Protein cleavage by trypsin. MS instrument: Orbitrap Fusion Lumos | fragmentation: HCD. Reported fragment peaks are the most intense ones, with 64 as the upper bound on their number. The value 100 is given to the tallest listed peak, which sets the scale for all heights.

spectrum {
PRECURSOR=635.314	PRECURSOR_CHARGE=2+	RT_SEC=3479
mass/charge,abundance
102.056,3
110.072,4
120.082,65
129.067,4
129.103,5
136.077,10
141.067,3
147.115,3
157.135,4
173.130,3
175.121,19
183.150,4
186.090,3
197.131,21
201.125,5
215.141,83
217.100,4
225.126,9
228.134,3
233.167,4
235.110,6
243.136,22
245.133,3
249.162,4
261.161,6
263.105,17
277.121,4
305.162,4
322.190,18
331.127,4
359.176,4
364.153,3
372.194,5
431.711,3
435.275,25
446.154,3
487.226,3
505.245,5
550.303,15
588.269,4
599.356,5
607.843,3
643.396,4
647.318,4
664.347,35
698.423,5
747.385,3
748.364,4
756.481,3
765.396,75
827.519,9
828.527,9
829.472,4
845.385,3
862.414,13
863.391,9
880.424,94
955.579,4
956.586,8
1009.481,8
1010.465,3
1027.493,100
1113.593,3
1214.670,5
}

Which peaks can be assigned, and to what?
102.06 -> a1 | 120.08 -> imm(F) | 175.12 -> y1 | 215.14 -> a2 | 225.13 -> b2-H2O | 233.17 -> internal-LF-CO | 235.11 -> internal-FD-CO | 243.14 -> b2 | 261.16 -> internal-LF | 263.11 -> internal-FD | 305.16 -> y2-NH3 | 322.19 -> y2 | 331.13 -> internal-DTN | 364.15 -> internal-FDT | 372.19 -> b3-H2O | 431.71 -> y7-H2O++ | 435.28 -> y3 | 446.15 -> internal-DTND | 487.23 -> b4-H2O | 505.25 -> y8-H2O++ | 550.30 -> y4 | 588.27 -> b5-H2O | 647.32 -> y5-NH3 | 664.35 -> y5 | 747.39 -> y6-H2O | 748.36 -> y6-NH3 | 765.40 -> y6 | 862.41 -> y7-H2O | 863.39 -> y7-NH3 | 880.42 -> y7 | 1009.48 -> y8-H2O | 1010.47 -> y8-NH3 | 1027.49 -> y8

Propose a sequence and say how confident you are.
ELFDTNDIFR
Confidence in the match: almost certain

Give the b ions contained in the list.
b2.

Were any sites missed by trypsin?
Count: 0.